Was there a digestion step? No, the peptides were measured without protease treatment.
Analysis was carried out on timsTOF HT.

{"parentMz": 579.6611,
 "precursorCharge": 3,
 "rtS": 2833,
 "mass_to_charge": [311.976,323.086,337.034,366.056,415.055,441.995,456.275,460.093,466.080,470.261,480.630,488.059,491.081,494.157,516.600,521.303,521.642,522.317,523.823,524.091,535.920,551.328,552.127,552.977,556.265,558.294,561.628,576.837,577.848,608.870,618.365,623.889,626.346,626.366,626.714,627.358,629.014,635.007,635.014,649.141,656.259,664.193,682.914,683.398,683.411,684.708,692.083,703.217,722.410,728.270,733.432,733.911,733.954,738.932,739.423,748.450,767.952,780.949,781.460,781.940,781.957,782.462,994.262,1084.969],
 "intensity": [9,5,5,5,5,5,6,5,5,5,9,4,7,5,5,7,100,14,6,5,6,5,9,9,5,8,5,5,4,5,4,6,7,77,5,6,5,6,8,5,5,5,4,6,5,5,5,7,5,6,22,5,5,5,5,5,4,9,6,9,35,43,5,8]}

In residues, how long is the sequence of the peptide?
15 residues in total.

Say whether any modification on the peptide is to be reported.
Nope.

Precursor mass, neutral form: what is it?
Taking the proton mass 1.00728 off the m/z and then multiplying by 3 gives 1735.961 Da.

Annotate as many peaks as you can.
{"y7++": 456.275, "y9++": 577.848, "y10++": 626.366, "y11++": 682.914, "y12++": 733.432, "y13++": 781.957, "y13+++": 521.642, "b9++": 470.261, "b14++": 781.940, "y5-NH3+": 618.365, "y11++ 13C": 683.411, "y13++ 13C": 782.462}

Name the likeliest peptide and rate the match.
SSPTIPSRLYSLLFR
Assignment confidence: 0.99